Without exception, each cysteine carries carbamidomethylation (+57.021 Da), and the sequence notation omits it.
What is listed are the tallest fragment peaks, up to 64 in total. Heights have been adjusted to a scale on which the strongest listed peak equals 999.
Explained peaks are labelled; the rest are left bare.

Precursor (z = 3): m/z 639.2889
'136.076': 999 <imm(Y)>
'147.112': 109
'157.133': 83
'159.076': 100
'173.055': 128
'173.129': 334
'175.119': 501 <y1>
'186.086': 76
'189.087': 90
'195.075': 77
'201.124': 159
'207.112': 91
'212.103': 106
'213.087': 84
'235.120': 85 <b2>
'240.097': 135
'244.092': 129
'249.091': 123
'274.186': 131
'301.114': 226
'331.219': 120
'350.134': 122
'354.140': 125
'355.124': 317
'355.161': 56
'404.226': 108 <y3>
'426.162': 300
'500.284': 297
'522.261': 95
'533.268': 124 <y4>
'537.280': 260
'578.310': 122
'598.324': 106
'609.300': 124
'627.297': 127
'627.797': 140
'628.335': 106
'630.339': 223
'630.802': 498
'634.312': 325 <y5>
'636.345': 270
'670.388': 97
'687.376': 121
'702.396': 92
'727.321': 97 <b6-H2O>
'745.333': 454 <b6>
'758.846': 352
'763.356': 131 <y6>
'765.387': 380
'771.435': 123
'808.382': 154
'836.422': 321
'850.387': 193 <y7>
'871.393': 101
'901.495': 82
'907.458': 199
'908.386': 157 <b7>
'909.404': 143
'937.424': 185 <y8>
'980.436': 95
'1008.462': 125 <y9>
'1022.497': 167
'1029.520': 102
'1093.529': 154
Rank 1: HPEYFAYASSETEQTR
Confidence in the match: secure
Formula: C84H118N22O30; Calculated monoisotopic mass: 1914.8384 Da; Share of listed intensity explained: 30%; Bonds covered: 10 of 15; Order not fixed by the main ion series: H1-P2, E3-A6, Q14-T15

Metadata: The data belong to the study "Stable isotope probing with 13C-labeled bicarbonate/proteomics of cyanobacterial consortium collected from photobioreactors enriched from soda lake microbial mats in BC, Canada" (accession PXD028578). Cell pellets lysed in SDT buffer with bead beating and heating; FASP tryptic digestion; nanoLC on 50 cm PepMap C18 column, 260 min gradient, Q Exactive Plus Orbitrap; 13C/12C of peptides by Calis-p. enzyme=trypsin. How were the ions fragmented? By HCD.